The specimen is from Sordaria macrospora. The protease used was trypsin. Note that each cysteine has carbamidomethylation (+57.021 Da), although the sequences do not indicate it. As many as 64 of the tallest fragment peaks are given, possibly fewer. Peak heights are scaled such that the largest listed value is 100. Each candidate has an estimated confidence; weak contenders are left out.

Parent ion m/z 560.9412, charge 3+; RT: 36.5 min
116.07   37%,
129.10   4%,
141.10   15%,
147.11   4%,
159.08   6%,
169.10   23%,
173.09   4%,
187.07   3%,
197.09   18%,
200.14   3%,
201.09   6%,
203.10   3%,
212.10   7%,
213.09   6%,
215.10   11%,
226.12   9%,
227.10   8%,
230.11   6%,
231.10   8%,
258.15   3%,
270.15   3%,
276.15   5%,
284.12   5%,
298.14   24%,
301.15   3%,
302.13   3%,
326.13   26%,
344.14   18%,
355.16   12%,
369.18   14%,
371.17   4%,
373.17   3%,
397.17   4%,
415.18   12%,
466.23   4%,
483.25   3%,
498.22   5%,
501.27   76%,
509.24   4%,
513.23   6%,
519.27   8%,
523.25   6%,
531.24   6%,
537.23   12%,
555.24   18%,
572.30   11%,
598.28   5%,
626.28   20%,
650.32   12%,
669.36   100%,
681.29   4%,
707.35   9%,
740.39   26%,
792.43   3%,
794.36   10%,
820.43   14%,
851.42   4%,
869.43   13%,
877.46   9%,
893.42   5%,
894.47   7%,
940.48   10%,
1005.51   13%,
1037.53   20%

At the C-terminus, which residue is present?
Lysine, K.

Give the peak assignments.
{"147.11": "y1+", "276.15": "y2+", "501.27": "y4+", "572.30": "y5+", "669.36": "y6+", "740.39": "y7+", "869.43": "y8+", "940.48": "y9+", "1037.53": "y10+", "519.27": "y10++", "215.10": "b2+", "344.14": "b3+", "415.18": "b4+", "129.10": "y1-H2O+", "258.15": "y2-H2O+", "483.25": "y4-H2O+", "851.42": "y8-H2O+", "197.09": "b2-H2O+", "326.13": "b3-H2O+", "397.17": "b4-H2O+", "498.22": "b5-H2O+", "555.24": "b6-H2O+", "626.28": "b7-H2O+", "794.36": "b9-H2O+", "141.10": "AP-CO internal", "159.08": "TG internal", "169.10": "AP internal", "173.09": "AT internal", "201.09": "EA internal", "203.10": "TE-CO internal", "212.10": "ATG-H2O internal", "213.09": "TE-H2O internal", "226.12": "PQ internal", "230.11": "ATG internal", "231.10": "TE internal", "284.12": "TEA-H2O internal", "298.14": "PAE internal", "302.13": "TEA internal", "355.16": "PQE internal", "369.18": "APAE internal", "466.23": "PAEAP internal", "523.25": "PAPQE internal"}

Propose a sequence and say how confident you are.
[Acetyl]-ATEATGAPAEAPAPQEK 0.99
Probable second peptide in the scan: ADVNHLGLGQP, charge 2, m/z 560.79; its peaks: b2+ 187.07, y3+ 301.15, b6+ 650.32, b7+ 707.35, b8+ 820.43, b9+ 877.46, b10+ 1005.51